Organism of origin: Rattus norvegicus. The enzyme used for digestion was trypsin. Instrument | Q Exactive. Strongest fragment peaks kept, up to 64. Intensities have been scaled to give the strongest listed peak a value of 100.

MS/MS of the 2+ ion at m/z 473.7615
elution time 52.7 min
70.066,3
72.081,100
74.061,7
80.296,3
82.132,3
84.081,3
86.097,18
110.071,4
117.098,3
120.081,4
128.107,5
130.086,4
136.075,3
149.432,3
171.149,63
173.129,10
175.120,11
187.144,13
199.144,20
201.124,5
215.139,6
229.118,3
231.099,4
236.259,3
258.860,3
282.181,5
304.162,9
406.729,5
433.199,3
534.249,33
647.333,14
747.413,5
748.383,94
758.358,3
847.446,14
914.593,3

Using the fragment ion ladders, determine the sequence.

The precursor, m/z 473.7615 with charge state 2+, has neutral mass 945.508 Da.

Take water plus a proton (19.018) as the start and read the y series from the C-terminus:
y1 175.120: +156.102 = R
y2 304.162: +129.042 = E
y3 433.199: +129.037 = E
y4 534.249: +101.050 = T
y5 647.333: +113.084 = L/I
y6 748.383: +101.050 = T
y7 847.446: +99.063 = V
From the last y ion to the intact peptide (MH+): 99.07 = V

The peptide comes out as VVTLTEER, calculated mass 945.513 Da. The masses do not tell L from I, so that choice is not read from the ladders.

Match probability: 99%
What each peak is: 72.081 Imm-V, 74.061 Imm-T, 86.097 Imm-L/I, 171.149 a2+, 173.129 internal VT-CO, 175.120 y1+, 187.144 internal TL-CO, 199.144 b2+, 201.124 internal VT, 215.139 internal TL, 231.099 internal TE, 282.181 b3-H2O+, 304.162 y2+, 433.199 y3+, 534.249 y4+, 647.333 y5+, 748.383 y6+, 847.446 y7+